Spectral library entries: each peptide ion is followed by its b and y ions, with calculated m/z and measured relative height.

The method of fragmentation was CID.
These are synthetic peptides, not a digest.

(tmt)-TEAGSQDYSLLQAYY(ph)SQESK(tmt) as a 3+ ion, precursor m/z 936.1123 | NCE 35
331.218 | 2 b1
360.708 | 2 y4²⁺
376.276 | 46 y1
404.224 | 2 y5²⁺
460.260 | 10 b2
463.308 | 48 y2
531.298 | 6 b3
588.319 | 10 b4
592.350 | 31 y3
607.271 | 15 y7²⁺
642.789 | 15 y8²⁺
675.351 | 12 b5
706.818 | 21 y9²⁺
720.409 | 25 y4
763.360 | 27 y10²⁺
803.410 | 19 b6
807.441 | 100 y5
819.903 | 8 y11²⁺
863.419 | 8 y12²⁺
918.437 | 63 b7
944.950 | 4 y13²⁺
1002.464 | 6 y14²⁺
1050.471 | 65 y6
1066.493 | 4 y15²⁺
1081.500 | 35 b8
1138.520 | 4 y17²⁺
1168.532 | 23 b9
1174.038 | 48 y18²⁺
1213.534 | 65 y7
1238.560 | 4 y19²⁺
1281.616 | 40 b10
1284.571 | 46 y8
1394.700 | 50 b11
1412.630 | 4 y9
1522.759 | 33 b12
1525.714 | 2 y10
1593.796 | 19 b13
1756.859 | 6 b14

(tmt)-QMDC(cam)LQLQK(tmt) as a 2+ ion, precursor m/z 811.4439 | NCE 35
358.229 | 19 b1
376.276 | 30 y1
429.784 | 4 y5²⁺
489.269 | 13 b2
504.334 | 24 y2
604.296 | 100 b3
617.418 | 25 y3
745.477 | 21 y4
764.327 | 12 b4
858.561 | 10 y5
877.411 | 12 b5
1005.469 | 28 b6
1018.592 | 82 y6
1118.554 | 20 b7
1133.619 | 16 y7
1246.612 | 26 b8
1264.659 | 27 y8

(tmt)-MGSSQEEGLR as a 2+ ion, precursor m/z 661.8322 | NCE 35
288.203 | 4 y2
345.224 | 65 y3
361.211 | 23 b1
418.232 | 12 b2
474.267 | 70 y4
481.731 | 1 y9²⁺
505.264 | 19 b3
592.296 | 17 b4
603.310 | 9 y5
720.355 | 39 b5
731.368 | 6 y6
818.400 | 14 y7
849.397 | 100 b6
905.432 | 13 y8
962.454 | 71 y9
978.440 | 87 b7
1035.461 | 45 b8
1148.546 | 35 b9

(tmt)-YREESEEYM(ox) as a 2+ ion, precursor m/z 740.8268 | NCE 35
329.117 | 6 y2
393.234 | 2 b1
404.214 | 8 b4²⁺
447.730 | 3 b5²⁺
512.251 | 31 b6²⁺
549.335 | 2 b2
576.772 | 63 b7²⁺
587.202 | 1 y4
658.304 | 100 b8²⁺
674.234 | 4 y5
678.377 | 13 b3
803.276 | 1 y6
807.420 | 9 b4
894.452 | 2 b5
1023.494 | 8 b6
1088.420 | 2 y8
1152.537 | 18 b7
1315.600 | 10 b8

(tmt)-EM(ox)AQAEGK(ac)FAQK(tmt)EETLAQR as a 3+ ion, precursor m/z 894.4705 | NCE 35
303.178 | 4 y2
359.213 | 31 b1
374.215 | 16 y3
487.299 | 28 y4
506.248 | 14 b2
566.779 | 7 b8²⁺
577.285 | 12 b3
588.346 | 100 y5
602.348 | 17 y8²⁺
640.313 | 10 b9²⁺
666.378 | 26 y9²⁺
675.832 | 5 b10²⁺
701.896 | 54 y10²⁺
705.344 | 19 b4
717.389 | 63 y6
739.861 | 10 b11²⁺
775.430 | 60 y11²⁺
776.381 | 45 b5
846.432 | 51 y7
860.483 | 40 y12²⁺
888.994 | 16 y13²⁺
905.424 | 33 b6
918.490 | 32 b12²⁺
953.515 | 36 y14²⁺
962.445 | 10 b7
983.011 | 31 b13²⁺
989.034 | 57 y15²⁺
1047.532 | 91 b14²⁺
1053.063 | 54 y16²⁺
1088.582 | 78 y17²⁺
1098.056 | 47 b15²⁺
1132.551 | 25 b8
1154.598 | 26 b16²⁺
1162.099 | 36 y18²⁺
1190.117 | 27 b17²⁺
1203.689 | 25 y8
1254.146 | 40 b18²⁺
1279.619 | 8 b9
1331.748 | 19 y9
1350.656 | 6 b10
1402.785 | 15 y10
1478.715 | 6 b11
1549.854 | 10 y11
1776.981 | 3 y13

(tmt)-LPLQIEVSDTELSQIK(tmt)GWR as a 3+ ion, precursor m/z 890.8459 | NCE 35
343.254 | 34 b1
553.391 | 5 b3
723.917 | 51 y10²⁺
794.534 | 15 b5
824.946 | 10 y12²⁺
874.481 | 5 y13²⁺
923.576 | 17 b6
939.002 | 7 y14²⁺
995.544 | 10 y15²⁺
1016.620 | 7 y6
1022.645 | 12 b7
1059.573 | 10 y16²⁺
1103.652 | 15 y7
1109.677 | 5 b8
1116.115 | 2 y17²⁺
1127.159 | 7 b16²⁺
1164.642 | 100 y18²⁺
1216.736 | 7 y8
1224.704 | 24 b9
1248.709 | 10 b18²⁺
1345.779 | 5 y9
1446.827 | 10 y10
1454.794 | 5 b11
1561.854 | 2 y11
1648.886 | 10 y12
1747.954 | 2 y13